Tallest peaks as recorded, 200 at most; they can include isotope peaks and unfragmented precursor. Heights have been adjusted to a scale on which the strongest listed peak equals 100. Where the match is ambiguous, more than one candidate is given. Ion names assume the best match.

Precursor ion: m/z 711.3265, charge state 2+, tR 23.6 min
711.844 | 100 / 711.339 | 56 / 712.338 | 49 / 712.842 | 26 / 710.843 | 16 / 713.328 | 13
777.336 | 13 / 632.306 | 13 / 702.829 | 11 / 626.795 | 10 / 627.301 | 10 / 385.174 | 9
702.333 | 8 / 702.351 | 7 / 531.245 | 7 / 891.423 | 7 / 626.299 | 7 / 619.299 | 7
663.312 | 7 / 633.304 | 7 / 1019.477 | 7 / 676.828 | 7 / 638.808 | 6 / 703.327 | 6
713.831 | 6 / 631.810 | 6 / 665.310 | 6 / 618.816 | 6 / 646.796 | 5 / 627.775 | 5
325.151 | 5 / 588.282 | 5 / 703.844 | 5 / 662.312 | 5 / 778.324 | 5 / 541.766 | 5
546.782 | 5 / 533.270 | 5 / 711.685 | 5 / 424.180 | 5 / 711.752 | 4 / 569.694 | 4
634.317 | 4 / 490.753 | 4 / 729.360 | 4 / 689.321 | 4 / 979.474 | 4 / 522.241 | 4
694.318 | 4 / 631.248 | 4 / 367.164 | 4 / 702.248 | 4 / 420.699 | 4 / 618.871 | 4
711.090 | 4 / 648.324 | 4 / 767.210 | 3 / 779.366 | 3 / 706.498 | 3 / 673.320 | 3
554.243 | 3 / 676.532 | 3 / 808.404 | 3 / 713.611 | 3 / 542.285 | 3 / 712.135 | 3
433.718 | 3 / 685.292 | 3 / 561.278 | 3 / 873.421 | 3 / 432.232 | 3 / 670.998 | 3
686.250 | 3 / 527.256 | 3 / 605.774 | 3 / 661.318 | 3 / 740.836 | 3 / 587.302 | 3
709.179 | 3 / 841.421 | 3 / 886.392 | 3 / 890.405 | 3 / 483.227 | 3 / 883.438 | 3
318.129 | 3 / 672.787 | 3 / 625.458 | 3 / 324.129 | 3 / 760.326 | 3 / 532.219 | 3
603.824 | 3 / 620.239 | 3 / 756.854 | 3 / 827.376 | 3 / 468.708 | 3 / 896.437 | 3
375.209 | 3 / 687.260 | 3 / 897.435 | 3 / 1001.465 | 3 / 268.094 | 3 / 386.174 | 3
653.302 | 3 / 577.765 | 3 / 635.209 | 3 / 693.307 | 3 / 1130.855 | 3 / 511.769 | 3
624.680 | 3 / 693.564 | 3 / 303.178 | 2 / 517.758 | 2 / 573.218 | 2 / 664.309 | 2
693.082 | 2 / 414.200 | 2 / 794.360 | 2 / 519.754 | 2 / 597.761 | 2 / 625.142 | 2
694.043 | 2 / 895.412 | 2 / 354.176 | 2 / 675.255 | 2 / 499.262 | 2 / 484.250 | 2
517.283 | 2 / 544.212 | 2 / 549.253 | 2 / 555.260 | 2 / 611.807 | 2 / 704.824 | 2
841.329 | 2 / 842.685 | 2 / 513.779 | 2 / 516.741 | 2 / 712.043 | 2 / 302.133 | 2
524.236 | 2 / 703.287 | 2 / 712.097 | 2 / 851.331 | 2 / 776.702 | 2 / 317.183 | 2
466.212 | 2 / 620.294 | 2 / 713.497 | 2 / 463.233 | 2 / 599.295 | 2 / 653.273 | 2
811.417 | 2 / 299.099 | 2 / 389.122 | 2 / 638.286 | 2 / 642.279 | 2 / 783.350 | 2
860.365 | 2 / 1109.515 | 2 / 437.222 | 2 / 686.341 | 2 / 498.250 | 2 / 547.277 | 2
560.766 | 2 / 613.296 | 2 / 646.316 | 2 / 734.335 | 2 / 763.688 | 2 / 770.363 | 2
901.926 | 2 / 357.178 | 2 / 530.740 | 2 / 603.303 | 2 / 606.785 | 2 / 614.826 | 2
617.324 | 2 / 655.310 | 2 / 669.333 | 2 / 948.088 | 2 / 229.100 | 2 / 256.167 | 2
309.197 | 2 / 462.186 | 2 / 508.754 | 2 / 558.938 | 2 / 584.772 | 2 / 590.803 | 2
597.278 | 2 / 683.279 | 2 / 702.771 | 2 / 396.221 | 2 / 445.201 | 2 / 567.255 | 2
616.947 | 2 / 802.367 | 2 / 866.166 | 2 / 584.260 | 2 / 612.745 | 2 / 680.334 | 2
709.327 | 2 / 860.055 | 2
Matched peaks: [(303.18, "y2"), (533.27, "y4"), (662.31, "y5"), (777.34, "y6"), (890.41, "y7"), (1019.48, "y8"), (646.80, "y11++"), (532.22, "b5"), (760.33, "b7"), (1001.47, "y8-H2O"), (638.29, "y11-NH3++"), (385.17, "b4-H2O"), (386.17, "b4-H2O isotope")]
Best match: ETTAELDETEQR 90%
Modified residues: none
Chemical formula: C56H92N16O27
Calculated mass: 1420.6318 Da
Precursor mass error: +4.7 ppm
Bond coverage: 7 of 11

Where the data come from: The material is from Phocaeicola dorei CL02T00C15. Conditions of this sample: strain: CL02T00C15; medium: SAB+ broth. The proteins were cleaved with trypsin. The experiment used timsTOF Pro as its mass spectrometer.